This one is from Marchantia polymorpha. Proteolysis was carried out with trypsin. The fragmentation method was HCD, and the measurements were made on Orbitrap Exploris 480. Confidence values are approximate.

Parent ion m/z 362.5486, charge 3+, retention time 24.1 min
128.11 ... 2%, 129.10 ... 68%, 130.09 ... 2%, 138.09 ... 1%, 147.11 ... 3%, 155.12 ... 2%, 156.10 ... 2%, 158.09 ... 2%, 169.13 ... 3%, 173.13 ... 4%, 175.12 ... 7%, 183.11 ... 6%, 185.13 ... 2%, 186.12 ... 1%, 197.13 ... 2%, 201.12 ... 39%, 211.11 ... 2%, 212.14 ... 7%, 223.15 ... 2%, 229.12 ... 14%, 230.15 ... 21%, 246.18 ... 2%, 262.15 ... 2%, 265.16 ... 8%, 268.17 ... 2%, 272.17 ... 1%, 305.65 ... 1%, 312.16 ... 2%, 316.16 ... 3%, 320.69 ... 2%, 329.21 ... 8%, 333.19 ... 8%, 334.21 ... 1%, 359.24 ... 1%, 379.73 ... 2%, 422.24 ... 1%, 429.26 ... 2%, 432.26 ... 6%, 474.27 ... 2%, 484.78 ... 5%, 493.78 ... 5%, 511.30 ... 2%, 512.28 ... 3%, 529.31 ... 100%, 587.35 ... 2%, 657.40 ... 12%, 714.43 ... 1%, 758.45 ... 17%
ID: VEVTKPVASR
Confidence: 99%
Modified residues: none
Formula: C47H84N14O15
Precursor mass error: -0.1 ppm
Protein match: Putative rRNA methyltransferase (AXG93_1774s1070, A0A176W1Q6)
Neutral mass: 1084.624 Da
Residues the ladder does not order: none
What each peak is: 529.31: y5 | 201.12: a2 | 230.15: internal TK | 758.45: y7 | 229.12: b2 | 657.40: y6 | 265.16: y5^2 | 333.19: y3 | 329.21: y6^2 | 175.12: y1 | 212.14: internal TK-H2O | 432.26: y4 | 493.78: y9^2 | 484.78: y9-H2O^2 | 169.13: internal PV-CO | 512.28: y5-NH3 | 316.16: y3-NH3 | 511.30: y5-H2O | 429.26: y8^2 | 197.13: internal PV | 268.17: internal PVA | 211.11: b2-H2O | 158.09: y1-NH3 | 379.73: y7^2 | 262.15: y2 | 320.69: y6-NH3^2